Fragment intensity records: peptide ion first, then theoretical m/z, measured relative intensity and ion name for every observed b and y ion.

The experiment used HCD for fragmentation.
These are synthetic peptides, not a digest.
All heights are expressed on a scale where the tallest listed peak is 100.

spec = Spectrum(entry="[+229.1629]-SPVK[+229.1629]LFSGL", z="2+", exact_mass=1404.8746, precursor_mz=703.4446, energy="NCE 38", mz=np.array([132.102, 189.123, 276.155, 317.202, 414.255, 423.224, 435.794, 492.336, 513.323, 545.347, 565.871, 609.387, 637.897, 870.581, 893.566, 983.665, 992.634, 1089.687]), intensity=np.array([2, 4, 5, 100, 2, 3, 52, 69, 15, 8, 87, 59, 31, 4, 18, 3, 3, 69]), ion=["y1", "y2", "y3", "b1", "b2", "y4", "b4^2", "b5^2", "b3", "y8^2", "b6^2", "b7^2", "b8^2", "b4", "y6", "b5", "y7", "y8"])

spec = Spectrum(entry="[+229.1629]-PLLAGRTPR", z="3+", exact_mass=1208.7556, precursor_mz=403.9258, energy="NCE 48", mz=np.array([175.119, 265.164, 272.172, 293.675, 327.223, 329.193, 373.219, 385.735, 419.279, 440.307, 442.277, 529.320, 553.391, 586.342, 624.428, 657.379, 681.450, 770.463]), intensity=np.array([69, 1, 43, 2, 15, 20, 12, 6, 2, 100, 4, 1, 15, 1, 2, 3, 3, 2]), ion=["y1", "y4^2", "y2", "y5^2", "b1", "y6^2", "y3", "y7^2", "b6^2", "b2", "y8^2", "y4", "b3", "y5", "b4", "y6", "b5", "y7"])

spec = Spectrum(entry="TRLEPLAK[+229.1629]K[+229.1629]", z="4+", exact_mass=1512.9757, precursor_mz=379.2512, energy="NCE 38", mz=np.array([258.156, 299.171, 367.270, 371.240, 376.276, 402.789, 459.331, 500.283, 507.857, 597.336, 710.420]), intensity=np.array([33, 4, 22, 23, 39, 100, 30, 67, 13, 12, 4]), ion=["b2", "b5^2", "y2^2", "b3", "y1", "y3^2", "y4^2", "b4", "y5^2", "b5", "b6"])

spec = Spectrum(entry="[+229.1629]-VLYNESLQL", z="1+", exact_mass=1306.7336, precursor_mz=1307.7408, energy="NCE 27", mz=np.array([260.160, 329.239, 442.323, 460.277, 605.386, 703.362, 719.429, 848.472, 935.504, 979.509, 1048.588, 1176.646]), intensity=np.array([6, 75, 100, 3, 72, 11, 43, 80, 64, 5, 52, 32]), ion=["y2", "b1", "b2", "y4", "b3", "y6", "b4", "b5", "b6", "y8", "b7", "b8"])

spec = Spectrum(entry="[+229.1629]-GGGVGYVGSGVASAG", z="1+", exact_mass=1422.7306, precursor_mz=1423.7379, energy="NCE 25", mz=np.array([287.192, 344.213, 401.235, 500.303, 557.324, 605.289, 704.357, 720.388, 819.456, 867.421, 876.478, 924.442, 963.510, 1020.531, 1023.511, 1080.532, 1119.600, 1137.553, 1190.637, 1277.669, 1348.706]), intensity=np.array([3, 4, 5, 30, 14, 5, 5, 49, 100, 3, 27, 4, 30, 24, 2, 2, 68, 6, 57, 38, 37]), ion=["b1", "b2", "b3", "b4", "b5", "y8", "y9", "b6", "b7", "y10", "b8", "y11", "b9", "b10", "y12", "y13", "b11", "y14", "b12", "b13", "b14"])

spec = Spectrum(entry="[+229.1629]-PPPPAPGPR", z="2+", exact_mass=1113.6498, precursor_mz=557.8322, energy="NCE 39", mz=np.array([175.119, 272.172, 327.223, 329.193, 346.198, 394.724, 424.276, 426.246, 594.336, 689.418, 691.389, 788.441, 843.493]), intensity=np.array([36, 9, 13, 5, 6, 4, 5, 16, 9, 49, 28, 100, 10]), ion=["y1", "y2", "b1", "y3", "y7^2", "y8^2", "b2", "y4", "y6", "b5", "y7", "y8", "b7"])